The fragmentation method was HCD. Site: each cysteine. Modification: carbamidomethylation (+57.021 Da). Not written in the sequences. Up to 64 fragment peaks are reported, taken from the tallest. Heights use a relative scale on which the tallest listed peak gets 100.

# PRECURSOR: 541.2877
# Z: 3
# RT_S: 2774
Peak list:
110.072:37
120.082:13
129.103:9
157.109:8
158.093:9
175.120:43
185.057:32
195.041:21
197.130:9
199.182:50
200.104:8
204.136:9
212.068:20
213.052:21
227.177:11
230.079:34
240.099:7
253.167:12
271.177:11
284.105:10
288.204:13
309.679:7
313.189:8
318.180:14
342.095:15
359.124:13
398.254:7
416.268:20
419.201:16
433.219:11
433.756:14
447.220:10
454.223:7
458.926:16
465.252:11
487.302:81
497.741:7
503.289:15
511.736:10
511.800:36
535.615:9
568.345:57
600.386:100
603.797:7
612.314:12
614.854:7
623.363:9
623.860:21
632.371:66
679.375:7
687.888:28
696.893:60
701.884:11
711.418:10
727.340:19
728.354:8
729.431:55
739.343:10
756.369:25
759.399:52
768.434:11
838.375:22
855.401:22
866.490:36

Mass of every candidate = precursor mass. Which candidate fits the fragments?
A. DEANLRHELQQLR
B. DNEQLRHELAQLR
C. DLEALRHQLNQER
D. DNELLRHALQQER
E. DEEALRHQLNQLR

DNEQLRHELAQLR, choice B. Count of matched b and y ions: 4 for A, 17 for B, 1 for C, 5 for D and 4 for E.

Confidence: secure
Peak assignments: 600.386 is y5 | 487.302 is y4 | 632.371 is y10 2+ | 696.893 is y11 2+ | 568.345 is y9 2+ | 729.431 is y6 | 175.120 is y1 | 110.072 is immonium H | 866.490 is y7 | 511.800 is y8 2+ | 230.079 is b2 | 687.888 is y11-H2O 2+ | 756.369 is b6 | 213.052 is b2-NH3 | 623.860 is y10-NH3 2+ | 212.068 is b2-H2O | 416.268 is y3 | 342.095 is b3-NH3 | 503.289 is y8-NH3 2+ | 288.204 is y2 | 359.124 is b3 | 271.177 is y2-NH3 | 511.736 is b8 2+ | 739.343 is b6-NH3 | 711.418 is y6-H2O | 447.220 is b7 2+ | 535.615 is precursor-NH3 3+ | 623.363 is y10-H2O 2+ | 158.093 is y1-NH3 | 200.104 is internal AQ | 157.109 is y1-H2O | 313.189 is internal LAQ | 398.254 is y3-H2O | 603.797 is b10 2+